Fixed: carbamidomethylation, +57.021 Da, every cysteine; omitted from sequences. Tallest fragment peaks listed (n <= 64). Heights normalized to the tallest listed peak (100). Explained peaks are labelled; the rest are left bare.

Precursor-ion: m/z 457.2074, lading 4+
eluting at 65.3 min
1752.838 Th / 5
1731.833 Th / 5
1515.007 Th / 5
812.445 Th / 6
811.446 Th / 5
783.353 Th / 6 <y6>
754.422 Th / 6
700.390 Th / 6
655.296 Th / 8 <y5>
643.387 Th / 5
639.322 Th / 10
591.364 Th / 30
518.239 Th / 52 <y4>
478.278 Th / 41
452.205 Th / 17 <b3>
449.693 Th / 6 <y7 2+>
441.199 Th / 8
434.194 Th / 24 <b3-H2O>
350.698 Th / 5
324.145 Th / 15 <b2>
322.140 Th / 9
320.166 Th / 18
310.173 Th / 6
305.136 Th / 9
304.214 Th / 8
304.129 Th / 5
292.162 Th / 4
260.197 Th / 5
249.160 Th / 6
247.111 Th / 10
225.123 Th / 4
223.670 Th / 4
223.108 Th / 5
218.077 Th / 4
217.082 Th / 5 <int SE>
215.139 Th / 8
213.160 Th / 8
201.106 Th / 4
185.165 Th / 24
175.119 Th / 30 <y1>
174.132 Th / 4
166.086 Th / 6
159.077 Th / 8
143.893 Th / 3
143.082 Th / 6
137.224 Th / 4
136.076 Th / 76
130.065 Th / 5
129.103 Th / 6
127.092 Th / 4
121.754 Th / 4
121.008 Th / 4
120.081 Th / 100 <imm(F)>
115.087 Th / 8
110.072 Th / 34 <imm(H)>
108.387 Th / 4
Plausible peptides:
* HWQFSELDQHPMDR (99%)
Modified residues: none
Calculated monoisotopic mass: 1824.8002 Da
Mass error: +0.2 ppm
Intensity explained: 42%
Bonds covered: 7 of 13
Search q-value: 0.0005
Organism: Homo sapiens
Precursor neutral mass: 1824.800 Da
Termini: one end was not made by the enzyme
Order not shown by the fragments: H1-W2, F4-L7, P11-D13

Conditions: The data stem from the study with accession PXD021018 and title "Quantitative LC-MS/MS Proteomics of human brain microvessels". Sample organism: Homo sapiens. Sample details: material: brain microvessels; extract: tryptic peptides (FASP). The digest was prepared with trypsin. MS/MS on Q Exactive HF, fragmentation by HCD.